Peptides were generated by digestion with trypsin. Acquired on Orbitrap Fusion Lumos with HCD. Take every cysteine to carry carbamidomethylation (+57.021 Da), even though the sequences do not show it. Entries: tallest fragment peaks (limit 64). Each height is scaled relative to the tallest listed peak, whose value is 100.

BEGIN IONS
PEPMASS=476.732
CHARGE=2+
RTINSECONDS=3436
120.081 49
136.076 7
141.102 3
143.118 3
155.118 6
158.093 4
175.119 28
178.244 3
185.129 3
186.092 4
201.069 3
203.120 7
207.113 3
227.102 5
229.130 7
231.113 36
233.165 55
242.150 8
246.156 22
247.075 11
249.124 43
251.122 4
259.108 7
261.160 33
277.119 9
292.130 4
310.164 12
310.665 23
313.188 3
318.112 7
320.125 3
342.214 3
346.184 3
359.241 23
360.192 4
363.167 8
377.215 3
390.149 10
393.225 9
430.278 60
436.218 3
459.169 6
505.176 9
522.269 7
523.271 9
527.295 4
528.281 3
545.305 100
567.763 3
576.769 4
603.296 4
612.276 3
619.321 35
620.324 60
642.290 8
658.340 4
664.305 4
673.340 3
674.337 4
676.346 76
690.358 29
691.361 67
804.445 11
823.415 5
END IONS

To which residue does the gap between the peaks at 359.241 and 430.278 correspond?
The residue matching the gap of 71.037 is alanine (A), residue mass 71.037.

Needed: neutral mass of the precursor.
951.449 Da, found by subtracting 1.00728 from the m/z and multiplying the difference by 2.

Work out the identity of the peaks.
120.081 immonium F
158.093 y1-NH3
175.119 y1
185.129 AL internal
229.130 y2-NH3
246.156 y2
247.075 MD internal
249.124 a2
259.108 b2-H2O
277.119 b2
318.112 MDA internal
342.214 y3-NH3
359.241 y3
390.149 b3-H2O
430.278 y4
505.176 b4-H2O
527.295 y5-H2O
528.281 y5-NH3
545.305 y5
658.340 y6-H2O
676.346 y6
823.415 y7

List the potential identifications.
EFMDALAR (0.99)
Looks chimeric with: FLAPEFAR, 2+, precursor 475.76. Ions: b2 261.160, y3 393.225, y4 522.269, y5 619.321, y6 690.358